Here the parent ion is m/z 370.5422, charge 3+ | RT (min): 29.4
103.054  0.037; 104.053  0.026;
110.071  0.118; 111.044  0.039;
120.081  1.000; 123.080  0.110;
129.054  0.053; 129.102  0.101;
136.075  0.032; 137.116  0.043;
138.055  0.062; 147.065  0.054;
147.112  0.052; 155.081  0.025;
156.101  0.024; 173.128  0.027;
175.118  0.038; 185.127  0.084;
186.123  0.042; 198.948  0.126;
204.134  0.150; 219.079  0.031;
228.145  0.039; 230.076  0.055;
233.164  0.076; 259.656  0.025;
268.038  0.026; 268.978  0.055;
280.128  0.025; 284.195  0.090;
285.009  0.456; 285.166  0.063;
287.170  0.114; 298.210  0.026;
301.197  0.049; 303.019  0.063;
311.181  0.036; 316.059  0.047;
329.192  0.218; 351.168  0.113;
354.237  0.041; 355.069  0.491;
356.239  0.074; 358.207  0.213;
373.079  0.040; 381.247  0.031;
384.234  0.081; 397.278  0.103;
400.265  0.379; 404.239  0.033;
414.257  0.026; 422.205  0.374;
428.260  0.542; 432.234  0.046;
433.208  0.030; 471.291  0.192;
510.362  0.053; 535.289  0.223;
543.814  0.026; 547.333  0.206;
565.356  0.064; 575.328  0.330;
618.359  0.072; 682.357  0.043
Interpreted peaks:
147.112 y1 +K
204.134 y2 +G
351.168 y3 +M[Oxidation]
422.205 y4 +A
535.289 y5 +L
682.357 y6 +F
228.145 b2 +RA
329.192 b3 +T
428.260 b4 +V
575.328 b5 +F
129.102 y1-H2O
186.123 y2-H2O
287.170 y3-CH4SO
358.207 y4-CH4SO
471.291 y5-CH4SO
618.359 y6-CH4SO
311.181 b3-H2O
301.197 a3
400.265 a4
547.333 a5
185.127 internal LA
219.079 internal AM[Oxidation]
104.053 immonium M
120.081 immonium F
Putative IDs:
* RATVFLAM[Oxidation]GK - 99%
Molecular formula: C49H84N14O13S | Monoisotopic mass: 1108.6063 Da | Precursor error: -1.4 ppm | Cleavages seen: 8 of 9 | Species: Homo sapiens | Stretches of unproven order: R1-A2

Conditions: organism=Homo sapiens. Sample conditions: strain: HEK293; material: cells; method: SILAC labelling; fraction: 14. Proteins were cut into peptides with trypsin. The data were collected using HCD fragmentation.